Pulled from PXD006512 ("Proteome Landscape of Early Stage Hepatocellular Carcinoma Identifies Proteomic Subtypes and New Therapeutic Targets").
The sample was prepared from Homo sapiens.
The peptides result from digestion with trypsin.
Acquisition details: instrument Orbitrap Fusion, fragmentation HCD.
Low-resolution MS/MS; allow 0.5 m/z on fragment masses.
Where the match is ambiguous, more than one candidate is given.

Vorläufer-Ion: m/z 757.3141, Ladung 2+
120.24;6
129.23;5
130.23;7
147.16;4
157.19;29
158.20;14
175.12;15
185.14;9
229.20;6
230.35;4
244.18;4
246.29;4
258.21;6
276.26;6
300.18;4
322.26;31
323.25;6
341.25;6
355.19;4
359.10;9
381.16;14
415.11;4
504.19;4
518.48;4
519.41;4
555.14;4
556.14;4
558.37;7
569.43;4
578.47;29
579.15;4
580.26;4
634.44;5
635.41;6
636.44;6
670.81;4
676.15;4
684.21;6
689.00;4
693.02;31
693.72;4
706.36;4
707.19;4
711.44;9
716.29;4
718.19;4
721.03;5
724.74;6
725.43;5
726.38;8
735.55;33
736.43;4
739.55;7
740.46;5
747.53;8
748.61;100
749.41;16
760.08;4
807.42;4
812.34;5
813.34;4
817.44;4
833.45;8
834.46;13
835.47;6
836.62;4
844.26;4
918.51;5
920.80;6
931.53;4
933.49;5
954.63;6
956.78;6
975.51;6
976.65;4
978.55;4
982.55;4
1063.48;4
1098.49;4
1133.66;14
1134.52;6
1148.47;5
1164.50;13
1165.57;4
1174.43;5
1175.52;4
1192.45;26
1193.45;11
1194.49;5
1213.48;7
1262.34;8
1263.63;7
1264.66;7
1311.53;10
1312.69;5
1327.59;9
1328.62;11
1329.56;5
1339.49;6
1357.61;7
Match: ENDYYTPTGEFR and a sodium ion in place of a proton (+21.982 Da), position not fixed by the fragments
Reliability: highly likely, 90%
Could also be: none
Protein's organism: Homo sapiens; Observed mass: 1512.614 Da
Explained peaks: y1 175.12 | y2 322.26 | y6 706.36 | y7 807.42 | y9 1133.66 | y11++ 693.02 | b2 244.18 | b3 381.16 | b9 1063.48 | b10 1192.45 | b11 1339.49 | y1-H2O 157.19 | b10-H2O 1174.43 | a10 1164.50 | a11 1311.53 | precursor-H2O++ 748.61 | immonium F 120.24 | y9 isotope 1134.52 | b10 isotope 1193.45